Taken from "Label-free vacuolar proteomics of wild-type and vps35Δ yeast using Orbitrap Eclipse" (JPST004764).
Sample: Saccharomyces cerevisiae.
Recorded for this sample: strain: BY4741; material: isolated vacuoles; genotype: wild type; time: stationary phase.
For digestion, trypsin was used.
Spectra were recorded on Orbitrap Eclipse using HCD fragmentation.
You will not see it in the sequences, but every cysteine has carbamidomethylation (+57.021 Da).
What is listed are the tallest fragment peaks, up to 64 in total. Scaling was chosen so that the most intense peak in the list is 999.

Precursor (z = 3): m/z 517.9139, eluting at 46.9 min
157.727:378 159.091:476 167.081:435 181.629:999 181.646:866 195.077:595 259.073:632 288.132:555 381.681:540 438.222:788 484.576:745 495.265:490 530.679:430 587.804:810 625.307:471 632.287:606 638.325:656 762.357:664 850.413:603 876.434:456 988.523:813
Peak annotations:
- y5, 762.357
- y5(2+), 381.681
- y6(2+), 438.222
- y7, 988.523
- y8(2+), 587.804
- y9(2+), 638.325
- b2-18, 259.073
- internal TW, 288.132
- Imm-W, 159.091
Assignment: EM[Oxidation]TWLIHEWYK, 0.99
Molecular formula: C74H102N16O19S; Monoisotopic mass: 1550.7228 Da; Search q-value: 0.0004; Residues whose order the peaks leave open: E1-M2, H7-K11